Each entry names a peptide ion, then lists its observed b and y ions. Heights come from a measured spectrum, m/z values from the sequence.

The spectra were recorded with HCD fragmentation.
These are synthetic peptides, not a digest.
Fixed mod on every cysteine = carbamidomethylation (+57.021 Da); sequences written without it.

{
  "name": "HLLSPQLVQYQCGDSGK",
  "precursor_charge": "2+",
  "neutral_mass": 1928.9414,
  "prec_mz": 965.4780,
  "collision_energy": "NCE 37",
  "peak_list": [[147.113, 70, "y1"], [204.134, 110, "y2"], [251.150, 999, "b2"], [291.166, 260, "y3"], [364.234, 140, "b3"], [406.193, 40, "y4"], [451.266, 170, "b4"], [463.215, 160, "y5"], [623.245, 270, "y6"], [676.378, 40, "b6"], [751.304, 90, "y7"], [789.462, 50, "b7"], [888.530, 40, "b8"], [914.367, 230, "y8"], [1016.589, 40, "b9"], [1042.426, 80, "y9"], [1141.494, 70, "y10"], [1254.578, 50, "y11"], [1479.690, 90, "y13"]]
}

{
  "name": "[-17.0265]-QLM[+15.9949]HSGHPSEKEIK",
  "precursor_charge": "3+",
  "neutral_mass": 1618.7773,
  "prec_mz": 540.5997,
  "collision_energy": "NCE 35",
  "peak_list": [[147.113, 490, "y1"], [225.123, 20, "b2"], [260.197, 519, "y2"], [367.208, 20, "y6++"], [372.159, 150, "b3"], [389.239, 60, "y3"], [395.669, 130, "b7++"], [415.735, 999, "y7++"], [484.264, 30, "y8++"], [487.711, 30, "b9++"], [509.218, 100, "b4"], [512.775, 60, "y9++"], [517.334, 90, "y4"], [552.232, 50, "b10++"], [556.291, 210, "y10++"], [596.250, 110, "b5"], [616.280, 110, "b11++"], [624.820, 170, "y11++"], [646.377, 90, "y5"], [653.271, 150, "b6"], [680.801, 240, "b12++"], [698.338, 240, "y12++"], [733.409, 260, "y6"], [737.343, 40, "b13++"], [790.330, 300, "b7"], [830.462, 400, "y7"], [1024.542, 10, "y9"], [1103.458, 10, "b10"]]
}

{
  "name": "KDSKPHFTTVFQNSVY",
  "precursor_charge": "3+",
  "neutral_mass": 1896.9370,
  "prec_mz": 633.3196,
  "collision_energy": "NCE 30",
  "peak_list": [[182.081, 791, "y1"], [244.129, 104, "b2"], [281.150, 250, "y2"], [331.161, 42, "b3"], [420.722, 42, "b7++"], [459.256, 125, "b4"], [521.769, 104, "b9++"], [571.304, 999, "b10++"], [644.838, 812, "b11++"], [693.368, 83, "b6"], [708.867, 958, "b12++"], [765.889, 375, "b13++"], [809.405, 583, "b14++"], [840.436, 62, "b7"], [858.939, 187, "b15++"], [941.484, 42, "b8"], [1141.600, 104, "b10"], [1288.668, 83, "b11"]]
}

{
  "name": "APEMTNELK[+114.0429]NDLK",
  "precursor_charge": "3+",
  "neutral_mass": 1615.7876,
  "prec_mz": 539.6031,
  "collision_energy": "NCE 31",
  "peak_list": [[147.113, 360, "y1"], [169.097, 210, "b2"], [260.197, 739, "y2"], [298.140, 130, "b3"], [366.206, 80, "y5++"], [375.224, 90, "y3"], [422.748, 140, "y6++"], [429.180, 60, "b4"], [487.269, 20, "y7++"], [489.267, 529, "y4"], [530.228, 40, "b5"], [544.291, 40, "y8++"], [594.815, 110, "y9++"], [644.271, 190, "b6"], [660.335, 110, "y10++"], [679.306, 40, "b11++"], [724.856, 90, "y11++"], [731.405, 999, "y5"], [773.313, 240, "b7"], [844.489, 310, "y6"], [886.398, 80, "b8"], [973.531, 110, "y7"], [1087.574, 70, "y8"], [1188.622, 70, "y9"], [1319.662, 30, "y10"]]
}

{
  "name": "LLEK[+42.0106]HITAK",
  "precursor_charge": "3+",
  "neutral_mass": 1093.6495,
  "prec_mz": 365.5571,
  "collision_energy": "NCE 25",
  "peak_list": [[147.113, 160, "y1"], [218.150, 80, "y2"], [227.175, 100, "b2"], [285.174, 20, "y5++"], [319.198, 150, "y3"], [370.227, 170, "y6++"], [432.282, 90, "y4"], [434.748, 300, "y7++"], [491.290, 999, "y8++"], [569.341, 140, "y5"], [663.382, 40, "b5"], [739.446, 140, "y6"], [868.489, 40, "y7"]]
}

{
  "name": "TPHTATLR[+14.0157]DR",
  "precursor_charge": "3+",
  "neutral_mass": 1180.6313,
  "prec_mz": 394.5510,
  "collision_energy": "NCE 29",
  "peak_list": [[175.119, 187, "y1"], [199.108, 73, "b2"], [290.146, 31, "y2"], [336.167, 21, "b3"], [337.701, 21, "y5++"], [373.219, 208, "y6++"], [423.743, 999, "y7++"], [492.273, 676, "y8++"], [540.799, 114, "y9++"]]
}

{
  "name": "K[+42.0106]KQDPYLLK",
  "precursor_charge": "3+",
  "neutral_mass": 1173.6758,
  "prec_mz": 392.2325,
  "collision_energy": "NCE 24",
  "peak_list": [[147.113, 430, "y1"], [187.144, 20, "y3++"], [214.137, 60, "b3++"], [260.197, 420, "y2"], [268.676, 10, "y4++"], [271.650, 959, "b4++"], [299.208, 250, "b2"], [317.202, 999, "y5++"], [320.177, 340, "b5++"], [373.281, 789, "y3"], [374.716, 40, "y6++"], [401.708, 110, "b6++"], [427.266, 400, "b3"], [458.250, 60, "b7++"], [502.792, 80, "y8++"], [536.344, 659, "y4"], [542.293, 779, "b4"], [633.397, 979, "y5"], [639.346, 150, "b5"], [748.424, 30, "y6"], [802.409, 140, "b6"], [915.493, 50, "b7"]]
}

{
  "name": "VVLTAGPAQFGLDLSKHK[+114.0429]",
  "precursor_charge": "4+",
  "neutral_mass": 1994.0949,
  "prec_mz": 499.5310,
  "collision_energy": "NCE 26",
  "peak_list": [[199.144, 390, "b2"], [261.156, 90, "y1"], [312.228, 60, "b3"], [363.716, 60, "y5++"], [386.880, 60, "y9+++"], [398.215, 80, "y2"], [413.276, 30, "b4"], [421.230, 60, "y6++"], [429.567, 40, "y10+++"], [477.772, 70, "y7++"], [484.313, 40, "b5"], [485.597, 290, "y12+++"], [504.604, 180, "y13+++"], [506.283, 509, "y8++"], [528.283, 70, "y14+++"], [541.334, 360, "b6"], [561.965, 50, "y15+++"], [579.817, 999, "y9++"], [599.660, 50, "y16+++"], [613.342, 120, "y4"], [643.846, 380, "y10++"], [679.365, 320, "y11++"], [709.424, 90, "b8"], [726.426, 90, "y5"], [727.891, 280, "y12++"], [756.402, 440, "y13++"], [791.920, 609, "y14++"], [837.483, 60, "b9"], [841.453, 100, "y6"], [842.444, 320, "y15++"], [954.537, 20, "y7"], [1011.558, 80, "y8"], [1158.627, 40, "y9"]]
}

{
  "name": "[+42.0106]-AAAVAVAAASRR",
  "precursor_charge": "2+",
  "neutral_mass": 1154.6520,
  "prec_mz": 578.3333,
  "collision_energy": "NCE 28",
  "peak_list": [[175.119, 529, "y1"], [185.092, 300, "b2"], [256.129, 999, "b3"], [316.185, 30, "y6++"], [331.220, 40, "y2"], [355.198, 719, "b4"], [365.720, 60, "y7++"], [401.238, 160, "y8++"], [418.252, 60, "y3"], [426.235, 659, "b5"], [450.772, 130, "y9++"], [486.291, 120, "y10++"], [489.289, 110, "y4"], [521.809, 130, "y11++"], [525.303, 250, "b6"], [560.326, 260, "y5"], [596.340, 150, "b7"], [631.363, 300, "y6"], [667.377, 50, "b8"], [730.432, 170, "y7"], [738.414, 20, "b9"], [801.469, 270, "y8"], [900.537, 70, "y9"], [981.548, 230, "b11"]]
}

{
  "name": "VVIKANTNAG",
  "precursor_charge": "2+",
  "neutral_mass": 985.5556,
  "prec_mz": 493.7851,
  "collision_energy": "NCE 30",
  "peak_list": [[147.076, 320, "y2"], [199.144, 999, "b2"], [261.119, 40, "y3"], [312.228, 50, "b3"], [362.167, 10, "y4"], [363.729, 30, "b7++"], [420.751, 130, "b8++"], [440.323, 20, "b4"], [456.269, 150, "b9++"], [511.360, 30, "b5"], [547.247, 30, "y6"], [625.403, 30, "b6"], [675.342, 130, "y7"], [726.451, 230, "b7"], [788.426, 599, "y8"], [840.494, 150, "b8"], [887.495, 90, "y9"]]
}

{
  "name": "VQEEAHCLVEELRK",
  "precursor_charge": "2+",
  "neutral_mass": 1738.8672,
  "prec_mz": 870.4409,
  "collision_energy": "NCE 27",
  "peak_list": [[228.134, 390, "b2"], [303.214, 220, "y2"], [357.177, 140, "b3"], [416.298, 430, "y3"], [486.219, 150, "b4"], [545.341, 340, "y4"], [592.316, 210, "y9++"], [627.835, 220, "y10++"], [674.383, 280, "y5"], [692.356, 420, "y11++"], [694.315, 420, "b6"], [756.877, 669, "y12++"], [773.452, 230, "y6"], [797.388, 669, "b13++"], [820.907, 509, "y13++"], [854.346, 140, "b7"], [886.536, 460, "y7"], [967.430, 240, "b8"], [1046.566, 999, "y8"], [1066.499, 350, "b9"], [1183.625, 769, "y9"], [1195.541, 220, "b10"], [1254.662, 430, "y10"], [1324.584, 300, "b11"], [1383.705, 230, "y11"], [1512.748, 440, "y12"]]
}

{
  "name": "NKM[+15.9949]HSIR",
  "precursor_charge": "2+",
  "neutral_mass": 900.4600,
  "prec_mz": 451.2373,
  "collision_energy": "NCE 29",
  "peak_list": [[175.119, 260, "y1"], [243.145, 230, "b2"], [256.651, 30, "y4++"], [288.203, 70, "y2"], [330.168, 100, "y5++"], [375.235, 280, "y3"], [390.181, 70, "b3"], [394.216, 330, "y6++"], [512.294, 999, "y4"], [527.240, 30, "b4"], [659.329, 689, "y5"], [727.356, 10, "b6"]]
}

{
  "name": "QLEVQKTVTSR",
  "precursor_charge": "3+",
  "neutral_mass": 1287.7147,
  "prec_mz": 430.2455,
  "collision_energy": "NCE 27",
  "peak_list": [[175.119, 102, "y1"], [182.103, 20, "y3++"], [242.150, 61, "b2"], [262.151, 122, "y2"], [282.161, 41, "y5++"], [346.208, 204, "y6++"], [363.199, 999, "y3"], [371.193, 41, "b3"], [410.238, 163, "y7++"], [459.772, 449, "y8++"], [462.267, 673, "y4"], [470.261, 41, "b4"], [524.293, 673, "y9++"], [563.315, 958, "y5"], [580.835, 184, "y10++"], [691.410, 326, "y6"], [819.468, 102, "y7"]]
}

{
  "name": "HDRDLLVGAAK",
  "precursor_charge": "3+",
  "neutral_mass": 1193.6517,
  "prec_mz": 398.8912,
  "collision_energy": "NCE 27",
  "peak_list": [[147.113, 350, "y1"], [205.101, 20, "b3++"], [218.150, 140, "y2"], [223.142, 30, "y5++"], [253.093, 30, "b2"], [262.614, 300, "b4++"], [289.187, 40, "y3"], [319.156, 250, "b5++"], [346.208, 280, "y4"], [375.698, 460, "b6++"], [425.233, 250, "b7++"], [445.277, 240, "y5"], [453.743, 999, "b8++"], [471.790, 50, "y9++"], [489.262, 569, "b9++"], [524.221, 40, "b4"], [524.780, 110, "b10++"], [529.304, 270, "y10++"], [558.361, 60, "y6"], [637.305, 140, "b5"], [671.445, 50, "y7"], [750.389, 260, "b6"], [849.458, 40, "b7"], [906.479, 160, "b8"], [977.516, 110, "b9"]]
}